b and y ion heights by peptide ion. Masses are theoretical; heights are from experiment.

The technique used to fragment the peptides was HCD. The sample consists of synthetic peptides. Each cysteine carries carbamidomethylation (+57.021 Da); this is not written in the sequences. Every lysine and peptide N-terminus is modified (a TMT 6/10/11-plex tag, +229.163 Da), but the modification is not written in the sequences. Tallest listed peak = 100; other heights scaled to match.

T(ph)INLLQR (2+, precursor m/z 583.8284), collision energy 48
175.119 ... 100 (y1)
303.178 ... 19 (y2)
411.184 ... 9 (b1)
416.262 ... 16 (y3)
529.346 ... 14 (y4)
638.311 ... 15 (b3)
643.389 ... 24 (y5)
751.395 ... 3 (b4)
756.473 ... 13 (y6)

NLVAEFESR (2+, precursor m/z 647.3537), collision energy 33
175.119 ... 22 (y1)
262.151 ... 100 (y2)
344.213 ... 25 (b1)
391.194 ... 2 (y3)
457.297 ... 22 (b2)
538.262 ... 20 (y4)
556.366 ... 22 (b3)
627.403 ... 15 (b4)
667.305 ... 3 (y5)
738.342 ... 10 (y6)
756.445 ... 28 (b5)
837.410 ... 10 (y7)
903.514 ... 9 (b6)
950.494 ... 7 (y8)
1032.556 ... 20 (b7)
1119.588 ... 3 (b8)

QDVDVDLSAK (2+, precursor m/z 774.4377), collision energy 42
358.229 ... 40 (b1)
376.276 ... 44 (y1)
447.313 ... 25 (y2)
473.256 ... 100 (b2)
534.345 ... 25 (y3)
572.324 ... 12 (b3)
647.429 ... 27 (y4)
687.351 ... 55 (b4)
762.456 ... 9 (y5)
786.419 ... 7 (b5)
861.524 ... 8 (y6)
901.446 ... 32 (b6)
976.551 ... 4 (y7)
1014.531 ... 5 (b7)
1075.620 ... 3 (y8)
1101.562 ... 3 (b8)
1190.647 ... 2 (y9)

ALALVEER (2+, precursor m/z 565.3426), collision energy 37
175.119 ... 90 (y1)
301.207 ... 40 (b1)
304.162 ... 100 (y2)
414.291 ... 27 (b2)
433.204 ... 3 (y3)
485.328 ... 52 (b3)
532.273 ... 4 (y4)
598.413 ... 57 (b4)
645.357 ... 5 (y5)
697.481 ... 28 (b5)
716.394 ... 8 (y6)
826.524 ... 18 (b6)
829.478 ... 8 (y7)

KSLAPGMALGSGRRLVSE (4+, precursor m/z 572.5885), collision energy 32
148.060 ... 4 (y1)
235.092 ... 7 (y2)
294.218 ... 6 (b1²⁺)
337.734 ... 5 (b2²⁺)
394.276 ... 12 (b3²⁺)
429.794 ... 14 (b4²⁺)
477.258 ... 2 (y14³⁺)
506.831 ... 15 (b6²⁺)
562.336 ... 4 (b13³⁺)
572.352 ... 100 (b7²⁺)
607.870 ... 19 (b8²⁺)
614.370 ... 1 (b14³⁺)
664.412 ... 1 (b9²⁺)
666.856 ... 1 (y13²⁺)
715.383 ... 10 (y14²⁺)
750.901 ... 4 (y15²⁺)
850.959 ... 3 (y17²⁺)

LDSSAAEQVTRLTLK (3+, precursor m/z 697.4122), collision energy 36
343.254 ... 31 (b1)
376.276 ... 50 (y1)
430.300 ... 4 (y5²⁺)
458.281 ... 62 (b2)
480.824 ... 3 (y6²⁺)
489.360 ... 28 (y2)
530.358 ... 5 (y7²⁺)
545.313 ... 8 (b3)
590.407 ... 44 (y3)
594.387 ... 67 (y8²⁺)
632.345 ... 13 (b4)
658.909 ... 4 (y9²⁺)
694.373 ... 20 (b11²⁺)
703.382 ... 26 (b5)
703.492 ... 35 (y4)
729.946 ... 10 (y11²⁺)
750.915 ... 5 (b12²⁺)
773.462 ... 15 (y12²⁺)
774.419 ... 40 (b6)
801.438 ... 12 (b13²⁺)
816.978 ... 100 (y13²⁺)
857.980 ... 13 (b14²⁺)
874.491 ... 66 (y14²⁺)
903.462 ... 51 (b7)
1031.521 ... 27 (b8)
1059.709 ... 3 (y7)
1130.589 ... 10 (b9)
1187.767 ... 2 (y8)
1231.637 ... 3 (b10)
1316.810 ... 3 (y9)
1387.847 ... 3 (y10)
1458.884 ... 2 (y11)

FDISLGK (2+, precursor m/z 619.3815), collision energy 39
376.276 ... 21 (y1)
377.239 ... 23 (b1)
433.297 ... 41 (y2)
492.266 ... 100 (b2)
546.381 ... 22 (y3)
605.350 ... 25 (b3)
633.413 ... 47 (y4)
692.382 ... 31 (b4)
746.497 ... 52 (y5)
805.466 ... 16 (b5)
861.524 ... 24 (y6)
862.487 ... 17 (b6)

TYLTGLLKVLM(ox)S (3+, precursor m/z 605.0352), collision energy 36
253.085 ... 24 (y2)
331.218 ... 5 (b1)
366.169 ... 10 (y3)
494.281 ... 17 (b2)
607.365 ... 19 (b3)
674.934 ... 100 (b8²⁺)
708.413 ... 13 (b4)
724.468 ... 54 (b9²⁺)
765.434 ... 50 (b5)
781.010 ... 23 (b10²⁺)
822.496 ... 10 (y5)
878.518 ... 32 (b6)
935.580 ... 6 (y6)
991.603 ... 4 (b7)

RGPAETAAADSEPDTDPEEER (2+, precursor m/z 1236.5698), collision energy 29
175.119 ... 5 (y1)
304.162 ... 7 (y2)
386.271 ... 4 (b1)
433.204 ... 4 (y3)
659.299 ... 100 (y5)
740.425 ... 3 (b5)
875.374 ... 16 (y7)
907.424 ... 3 (b16²⁺)
1084.993 ... 1 (b19²⁺)
1087.454 ... 10 (y9)
1149.514 ... 1 (b20²⁺)
1169.611 ... 29 (b10)
1303.528 ... 23 (y11)
1385.686 ... 9 (b12)
1597.766 ... 13 (b14)
1732.714 ... 2 (y16)
1813.840 ... 43 (b16)

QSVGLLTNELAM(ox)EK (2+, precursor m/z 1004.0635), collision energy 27
358.229 ... 78 (b1)
376.276 ... 72 (y1)
445.261 ... 47 (b2)
505.318 ... 35 (y2)
544.329 ... 100 (b3)
601.351 ... 35 (b4)
652.354 ... 24 (y3)
714.435 ... 79 (b5)
723.391 ... 28 (y4)
825.453 ... 6 (y13²⁺)
827.519 ... 69 (b6)
836.475 ... 28 (y5)
928.567 ... 38 (b7)
965.518 ... 16 (y6)
1042.609 ... 12 (b8)
1079.560 ... 22 (y7)
1171.652 ... 26 (b9)
1180.608 ... 38 (y8)
1284.736 ... 16 (b10)
1293.692 ... 21 (y9)
1355.773 ... 13 (b11)
1463.798 ... 26 (y11)
1562.866 ... 6 (y12)
1631.851 ... 7 (b13)
1649.898 ... 9 (y13)

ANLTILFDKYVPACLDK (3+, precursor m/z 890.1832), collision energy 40
301.207 ... 22 (b1)
376.276 ... 81 (y1)
415.250 ... 36 (b2)
466.757 ... 2 (y6²⁺)
491.303 ... 18 (y2)
528.334 ... 26 (b3)
604.387 ... 12 (y3)
629.382 ... 48 (b4)
737.955 ... 32 (b9²⁺)
742.466 ... 38 (b5)
764.417 ... 18 (y4)
776.452 ... 17 (y9²⁺)
819.487 ... 31 (b10²⁺)
833.966 ... 3 (y10²⁺)
835.455 ... 13 (y5)
855.550 ... 37 (b6)
869.021 ... 16 (b11²⁺)
907.500 ... 4 (y11²⁺)
932.507 ... 100 (y6)
964.042 ... 3 (y12²⁺)
1002.619 ... 10 (b7)
1020.584 ... 2 (y13²⁺)
1031.576 ... 15 (y7)
1071.108 ... 3 (y14²⁺)
1117.646 ... 35 (b8)
1194.639 ... 9 (y8)
1551.897 ... 3 (y9)
1637.967 ... 3 (b10)

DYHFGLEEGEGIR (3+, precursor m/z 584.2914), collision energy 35
175.119 ... 71 (y1)
288.203 ... 7 (y2)
323.163 ... 100 (b3²⁺)
345.197 ... 61 (b1)
345.224 ... 7 (y3)
396.698 ... 24 (b4²⁺)
425.208 ... 99 (b5²⁺)
481.750 ... 13 (b6²⁺)
508.260 ... 96 (b2)
531.289 ... 38 (y5)
546.272 ... 17 (b7²⁺)
610.793 ... 6 (b8²⁺)
645.319 ... 74 (b3)
660.331 ... 45 (y6)
789.374 ... 53 (y7)
792.388 ... 5 (b4)
849.409 ... 7 (b5)
902.458 ... 19 (y8)
959.479 ... 59 (y9)
1106.548 ... 15 (y10)